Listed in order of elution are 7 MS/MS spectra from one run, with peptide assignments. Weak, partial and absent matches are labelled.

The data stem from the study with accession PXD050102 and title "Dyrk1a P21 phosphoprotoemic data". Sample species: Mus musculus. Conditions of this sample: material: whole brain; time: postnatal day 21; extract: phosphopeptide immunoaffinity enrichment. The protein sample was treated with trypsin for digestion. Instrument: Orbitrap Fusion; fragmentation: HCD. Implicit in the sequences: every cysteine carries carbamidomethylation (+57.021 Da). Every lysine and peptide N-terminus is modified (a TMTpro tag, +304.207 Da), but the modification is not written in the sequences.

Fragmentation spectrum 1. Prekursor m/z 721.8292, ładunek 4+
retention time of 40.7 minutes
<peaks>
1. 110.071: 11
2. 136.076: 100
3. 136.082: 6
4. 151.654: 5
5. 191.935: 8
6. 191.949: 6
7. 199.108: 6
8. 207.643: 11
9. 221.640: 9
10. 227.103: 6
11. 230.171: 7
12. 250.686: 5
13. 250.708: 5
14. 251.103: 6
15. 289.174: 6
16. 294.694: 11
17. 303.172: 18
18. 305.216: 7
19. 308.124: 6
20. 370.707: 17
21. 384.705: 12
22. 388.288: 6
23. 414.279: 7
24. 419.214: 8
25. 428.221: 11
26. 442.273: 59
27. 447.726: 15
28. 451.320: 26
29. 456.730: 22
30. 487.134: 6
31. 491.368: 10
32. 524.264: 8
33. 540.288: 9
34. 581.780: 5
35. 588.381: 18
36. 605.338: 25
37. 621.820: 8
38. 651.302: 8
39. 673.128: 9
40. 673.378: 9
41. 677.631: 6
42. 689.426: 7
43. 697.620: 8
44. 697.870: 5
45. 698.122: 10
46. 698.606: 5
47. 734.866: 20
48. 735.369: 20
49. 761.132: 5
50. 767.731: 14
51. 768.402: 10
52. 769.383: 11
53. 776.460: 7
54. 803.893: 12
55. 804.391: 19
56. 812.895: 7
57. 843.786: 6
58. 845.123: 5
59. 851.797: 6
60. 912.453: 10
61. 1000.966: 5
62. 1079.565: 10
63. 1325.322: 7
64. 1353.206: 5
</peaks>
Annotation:
H immonium: 110.071
Y immonium: 136.076
internal-PE-CO: 199.108
b(1)++: 221.640
internal-PE: 227.103
internal-YS: 251.103
y(2)++: 294.694
b(2)++: 303.172
intact tag: 305.216
internal-YSG: 308.124
b(3)++: 384.705
a(1)+: 414.279
b(4)-H2O++: 419.214
b(4)++: 428.221
b(1)+: 442.273
b(5)-H2O++: 447.726
y(1)+: 451.320
b(5)++: 456.730
y(7)++: 540.288
b(7)++: 581.780
y(2)+: 588.381
b(2)+: 605.338
y(8)++: 621.820
y(3)+: 689.426
y(10)++: 734.866
y(10)++ M+1: 735.369
b(3)+: 768.402
y(11)-H3PO4++: 769.383
y(4)+: 776.460
y(12)-H3PO4++: 812.895
b(5)+: 912.453
y(7)+: 1079.565
Candidates: {"HYYSGYSSS[Phospho]PEYSSESTHK": "95%", "HYYSGYSS[Phospho]SPEYSSESTHK": "5%"}
Too few site-determining ions to place the modification firmly.
Backbone bonds with an ion: 13 of 18
Protein's organism: Mus musculus
Order not shown by the fragments: Y6-S7, S8-S9, P10-E11, S13-E15

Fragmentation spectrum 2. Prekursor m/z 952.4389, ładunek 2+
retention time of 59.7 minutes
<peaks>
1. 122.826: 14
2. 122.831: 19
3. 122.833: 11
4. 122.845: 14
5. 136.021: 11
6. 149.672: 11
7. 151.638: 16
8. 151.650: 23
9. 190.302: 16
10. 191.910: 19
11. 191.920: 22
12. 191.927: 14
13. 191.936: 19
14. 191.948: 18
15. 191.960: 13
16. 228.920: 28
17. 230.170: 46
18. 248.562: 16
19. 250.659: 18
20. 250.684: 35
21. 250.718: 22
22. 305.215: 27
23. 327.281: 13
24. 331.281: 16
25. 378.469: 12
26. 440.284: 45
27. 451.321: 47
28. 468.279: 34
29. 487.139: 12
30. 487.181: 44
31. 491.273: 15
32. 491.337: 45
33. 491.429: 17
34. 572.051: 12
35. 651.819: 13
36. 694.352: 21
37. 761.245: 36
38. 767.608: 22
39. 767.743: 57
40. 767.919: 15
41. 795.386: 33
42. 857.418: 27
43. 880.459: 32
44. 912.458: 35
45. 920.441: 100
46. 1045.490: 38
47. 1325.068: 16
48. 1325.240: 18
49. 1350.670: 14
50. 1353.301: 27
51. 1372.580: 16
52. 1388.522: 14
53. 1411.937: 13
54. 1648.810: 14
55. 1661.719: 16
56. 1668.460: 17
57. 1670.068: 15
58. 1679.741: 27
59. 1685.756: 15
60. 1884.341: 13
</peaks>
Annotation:
intact tag: 305.215
a(1)+: 440.284
y(1)+: 451.321
b(1)+: 468.279
y(2)+: 694.352
b(4)-CH4SO+: 795.386
y(3)+: 857.418
prec-CH4SO++: 920.441
y(5)+: 1045.490
Candidates: {"YM[Oxidation]EDSTYY[Phospho]K": "98%"}
Backbone bonds with an ion: 5 of 8
Protein's organism: Mus musculus
Order not shown by the fragments: M2-D4, S5-T6

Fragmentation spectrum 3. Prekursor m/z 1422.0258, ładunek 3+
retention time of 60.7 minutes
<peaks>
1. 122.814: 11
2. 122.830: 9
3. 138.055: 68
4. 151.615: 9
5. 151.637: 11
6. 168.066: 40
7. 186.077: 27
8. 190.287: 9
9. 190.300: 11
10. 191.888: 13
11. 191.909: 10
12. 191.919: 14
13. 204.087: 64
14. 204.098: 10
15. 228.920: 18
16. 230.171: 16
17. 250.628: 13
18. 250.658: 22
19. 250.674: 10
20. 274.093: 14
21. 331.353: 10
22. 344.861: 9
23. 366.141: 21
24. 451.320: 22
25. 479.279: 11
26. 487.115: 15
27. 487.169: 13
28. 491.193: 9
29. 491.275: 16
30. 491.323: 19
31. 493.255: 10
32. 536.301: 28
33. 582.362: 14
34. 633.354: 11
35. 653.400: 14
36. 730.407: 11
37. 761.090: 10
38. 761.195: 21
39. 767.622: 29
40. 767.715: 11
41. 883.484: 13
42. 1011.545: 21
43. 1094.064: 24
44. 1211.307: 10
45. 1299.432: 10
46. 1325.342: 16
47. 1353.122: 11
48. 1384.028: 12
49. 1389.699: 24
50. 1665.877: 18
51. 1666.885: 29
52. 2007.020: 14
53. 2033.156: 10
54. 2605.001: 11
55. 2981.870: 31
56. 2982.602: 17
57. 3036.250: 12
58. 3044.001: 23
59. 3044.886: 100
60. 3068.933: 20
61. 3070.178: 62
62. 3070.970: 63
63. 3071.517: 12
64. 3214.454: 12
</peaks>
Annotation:
y(1)+: 451.320
b(2)+: 479.279
b(3)+: 536.301
y(2)+: 582.362
b(4)+: 633.354
y(3)+: 653.400
b(5)+: 730.407
y(5)+: 883.484
y(6)+: 1011.545
y(14)+: 1665.877
y(14)+ M+1: 1666.885
Candidates: {"SSGPPPPS[Phospho]GSSGSEAAAGAAAPASQHPATGTGAVQTEAMK": "30%", "SSGPPPPSGS[Phospho]SGSEAAAGAAAPASQHPATGTGAVQTEAMK": "20%", "SSGPPPPSGSS[Phospho]GSEAAAGAAAPASQHPATGTGAVQTEAMK": "15%", "SSGPPPPSGSSGSEAAAGAAAPAS[Phospho]QHPATGTGAVQTEAMK": "10%", "anything else": "25%"}
Too few site-determining ions to place the modification firmly.

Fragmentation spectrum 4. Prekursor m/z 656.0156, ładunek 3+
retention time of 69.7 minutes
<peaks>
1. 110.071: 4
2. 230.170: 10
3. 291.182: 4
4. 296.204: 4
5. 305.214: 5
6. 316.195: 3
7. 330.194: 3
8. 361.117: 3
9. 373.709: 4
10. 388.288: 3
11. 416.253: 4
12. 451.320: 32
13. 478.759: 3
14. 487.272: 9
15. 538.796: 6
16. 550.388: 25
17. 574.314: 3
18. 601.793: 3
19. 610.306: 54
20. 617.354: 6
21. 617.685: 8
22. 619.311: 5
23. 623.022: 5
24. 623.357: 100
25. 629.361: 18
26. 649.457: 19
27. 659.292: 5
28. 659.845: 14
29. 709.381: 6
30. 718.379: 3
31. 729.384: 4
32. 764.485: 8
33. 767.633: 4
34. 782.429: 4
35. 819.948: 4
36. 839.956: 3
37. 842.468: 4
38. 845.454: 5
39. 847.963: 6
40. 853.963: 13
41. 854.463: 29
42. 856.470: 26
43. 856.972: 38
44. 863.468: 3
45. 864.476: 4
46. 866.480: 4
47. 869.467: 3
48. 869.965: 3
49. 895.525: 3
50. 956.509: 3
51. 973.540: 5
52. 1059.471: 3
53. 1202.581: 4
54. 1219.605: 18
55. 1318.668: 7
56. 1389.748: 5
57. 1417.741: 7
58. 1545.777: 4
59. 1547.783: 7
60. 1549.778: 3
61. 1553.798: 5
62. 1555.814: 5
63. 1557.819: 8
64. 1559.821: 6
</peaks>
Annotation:
intact tag: 305.214
b(3)-H3PO4++: 330.194
internal-NMD: 361.117
b(4)-H3PO4++: 373.709
y(1)+: 451.320
b(6)-H3PO4++: 487.272
y(2)+: 550.388
b(2)-H2O+: 610.306
prec-H3PO4+++: 623.357
y(3)+: 649.457
b(8)++: 659.292
b(9)-H3PO4++: 659.845
b(10)-H3PO4++: 709.381
y(4)+: 764.485
y(5)+: 895.525
b(6)-H3PO4+: 973.540
b(8)-H3PO4+: 1219.605
b(9)-H3PO4+: 1318.668
b(10)-H3PO4+: 1417.741
Candidates: {"S[Phospho]RESLNMDVVK": "75%", "SRES[Phospho]LNMDVVK": "25%"}
Too few site-determining ions to place the modification firmly.
Protein's organism: Mus musculus

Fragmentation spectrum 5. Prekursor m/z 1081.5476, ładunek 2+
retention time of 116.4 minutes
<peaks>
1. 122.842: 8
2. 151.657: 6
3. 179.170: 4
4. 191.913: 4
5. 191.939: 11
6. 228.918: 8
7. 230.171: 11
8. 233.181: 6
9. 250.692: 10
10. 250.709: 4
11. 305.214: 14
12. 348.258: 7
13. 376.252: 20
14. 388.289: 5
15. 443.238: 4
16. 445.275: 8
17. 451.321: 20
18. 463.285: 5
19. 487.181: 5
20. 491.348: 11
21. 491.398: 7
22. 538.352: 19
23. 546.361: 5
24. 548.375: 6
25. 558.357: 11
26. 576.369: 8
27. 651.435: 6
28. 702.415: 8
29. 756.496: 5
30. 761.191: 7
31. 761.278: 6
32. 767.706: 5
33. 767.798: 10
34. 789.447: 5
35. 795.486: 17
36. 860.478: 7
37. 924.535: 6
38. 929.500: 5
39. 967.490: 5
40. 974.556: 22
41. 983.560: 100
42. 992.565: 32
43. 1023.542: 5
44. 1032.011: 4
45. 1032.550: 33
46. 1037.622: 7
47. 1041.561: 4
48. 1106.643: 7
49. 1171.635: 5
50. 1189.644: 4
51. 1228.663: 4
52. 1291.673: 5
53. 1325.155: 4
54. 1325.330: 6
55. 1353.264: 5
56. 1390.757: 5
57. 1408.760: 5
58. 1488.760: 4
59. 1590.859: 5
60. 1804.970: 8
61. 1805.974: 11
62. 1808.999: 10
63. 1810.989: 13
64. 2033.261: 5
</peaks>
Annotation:
intact tag: 305.214
a(1)+: 348.258
b(1)+: 376.252
b(2)-H2O+: 445.275
y(1)+: 451.321
b(2)+: 463.285
y(2)+: 538.352
a(3)+: 548.375
b(3)-H2O+: 558.357
b(3)+: 576.369
y(3)+: 651.435
b(5)-H3PO4+: 702.415
b(6)-H3PO4+: 789.447
y(5)+: 795.486
b(7)-H3PO4+: 860.478
y(6)+: 924.535
prec-H3PO4++: 1032.550
y(7)+: 1037.622
y(8)-H3PO4+: 1106.643
Candidates: {"ASLGS[Phospho]SAS[Phospho]LEGSLSK": "60%", "ASLGSS[Phospho]AS[Phospho]LEGSLSK": "30%", "anything else": "10%"}
Too few site-determining ions to place the modification firmly.
Protein's organism: Mus musculus

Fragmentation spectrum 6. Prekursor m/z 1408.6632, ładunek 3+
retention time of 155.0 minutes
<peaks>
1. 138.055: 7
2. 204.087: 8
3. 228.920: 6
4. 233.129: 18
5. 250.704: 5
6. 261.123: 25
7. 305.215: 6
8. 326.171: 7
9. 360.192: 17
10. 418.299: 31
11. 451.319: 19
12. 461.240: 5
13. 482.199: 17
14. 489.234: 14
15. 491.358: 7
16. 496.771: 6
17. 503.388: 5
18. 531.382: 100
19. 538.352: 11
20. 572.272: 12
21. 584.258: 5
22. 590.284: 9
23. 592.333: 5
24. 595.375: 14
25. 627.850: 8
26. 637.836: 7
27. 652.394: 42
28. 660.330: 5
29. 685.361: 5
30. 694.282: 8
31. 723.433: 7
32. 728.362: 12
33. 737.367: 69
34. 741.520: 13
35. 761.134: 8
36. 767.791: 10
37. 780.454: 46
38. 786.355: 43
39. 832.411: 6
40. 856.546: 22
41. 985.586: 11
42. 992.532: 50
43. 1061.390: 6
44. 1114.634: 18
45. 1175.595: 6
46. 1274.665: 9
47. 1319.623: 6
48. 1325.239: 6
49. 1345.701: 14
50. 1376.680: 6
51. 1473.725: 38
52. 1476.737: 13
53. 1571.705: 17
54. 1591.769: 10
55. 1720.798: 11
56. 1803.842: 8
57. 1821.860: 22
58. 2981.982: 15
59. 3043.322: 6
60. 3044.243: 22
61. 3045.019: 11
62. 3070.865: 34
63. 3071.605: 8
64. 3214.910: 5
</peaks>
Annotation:
internal-PY-CO: 233.129
internal-PY: 261.123
intact tag: 305.215
internal-PLD: 326.171
internal-PYV: 360.192
b(1)+: 418.299
y(1)+: 451.319
internal-TPYV: 461.240
internal-PYVE: 489.234
y(8)++: 496.771
a(2)+: 503.388
b(2)+: 531.382
y(2)+: 538.352
internal-PLDEE: 584.258
internal-PYVET: 590.284
y(3)+: 595.375
y(4)+: 652.394
y(13)-H3PO4++: 660.330
y(5)+: 723.433
y(15)-H3PO4++: 737.367
b(4)+: 741.520
y(6)+: 780.454
y(15)++: 786.355
b(5)+: 856.546
b(6)+: 985.586
y(8)+: 992.532
b(7)+: 1114.634
y(11)-H3PO4+: 1175.595
b(8)+: 1274.665
b(9)+: 1345.701
y(14)-H3PO4+: 1376.680
y(15)-H3PO4+: 1473.725
b(10)+: 1476.737
y(15)+: 1571.705
b(11)+: 1591.769
b(12)+: 1720.798
b(13)-H2O+: 1803.842
b(13)+: 1821.860
Candidates: {"LIPLDEECAMDETPYVETLEPGGSGGS[Phospho]PDGAGGSK": "90%", "LIPLDEECAMDETPYVETLEPGGS[Phospho]GGSPDGAGGSK": "5%"}
Too few site-determining ions to place the modification firmly.
Backbone bonds with an ion: 20 of 34
Protein's organism: Mus musculus
Order not shown by the fragments: P3-L4, P14-E20, P21-S27, P28-D29

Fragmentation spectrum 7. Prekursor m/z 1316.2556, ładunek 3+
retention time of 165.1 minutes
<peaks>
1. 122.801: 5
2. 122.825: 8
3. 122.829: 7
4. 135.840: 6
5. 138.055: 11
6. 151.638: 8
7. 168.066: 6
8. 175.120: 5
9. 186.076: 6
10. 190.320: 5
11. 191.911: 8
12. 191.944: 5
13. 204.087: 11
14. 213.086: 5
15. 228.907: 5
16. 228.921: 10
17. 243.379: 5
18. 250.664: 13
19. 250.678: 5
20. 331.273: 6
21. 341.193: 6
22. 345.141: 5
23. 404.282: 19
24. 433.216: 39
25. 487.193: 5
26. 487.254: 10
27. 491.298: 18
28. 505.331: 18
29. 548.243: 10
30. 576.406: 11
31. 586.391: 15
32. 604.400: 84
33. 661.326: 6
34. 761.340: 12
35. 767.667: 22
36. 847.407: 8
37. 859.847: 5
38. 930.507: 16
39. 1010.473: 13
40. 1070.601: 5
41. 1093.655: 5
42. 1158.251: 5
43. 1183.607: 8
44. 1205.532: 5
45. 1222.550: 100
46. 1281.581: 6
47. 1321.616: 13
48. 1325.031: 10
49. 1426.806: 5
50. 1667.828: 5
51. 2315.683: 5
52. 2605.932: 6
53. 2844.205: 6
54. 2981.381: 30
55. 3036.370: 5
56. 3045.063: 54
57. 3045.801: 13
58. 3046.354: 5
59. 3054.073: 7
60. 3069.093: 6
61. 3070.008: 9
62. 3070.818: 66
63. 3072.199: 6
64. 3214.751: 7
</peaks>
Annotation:
y(1)+: 175.120
internal-PD: 213.086
internal-TEN: 345.141
b(1)+: 404.282
y(4)+: 433.216
b(2)+: 505.331
y(5)+: 548.243
a(3)+: 576.406
b(3)-H2O+: 586.391
b(3)+: 604.400
y(6)+: 661.326
y(7)+: 847.407
b(6)-H3PO4+: 930.507
y(8)+: 1010.473
y(10)-NH3+: 1205.532
y(10)+: 1222.550
b(9)-H3PO4+: 1281.581
y(11)+: 1321.616
Candidates: {"VTVPS[Phospho]CPSS[Phospho]PCSSVTASTENLVPDYWIDGSNR": "30%", "VTVPSCPS[Phospho]S[Phospho]PCSSVTASTENLVPDYWIDGSNR": "15%", "VTVPS[Phospho]CPS[Phospho]SPCSSVTASTENLVPDYWIDGSNR": "5%", "anything else": "50%"}
Too few site-determining ions to place the modification firmly.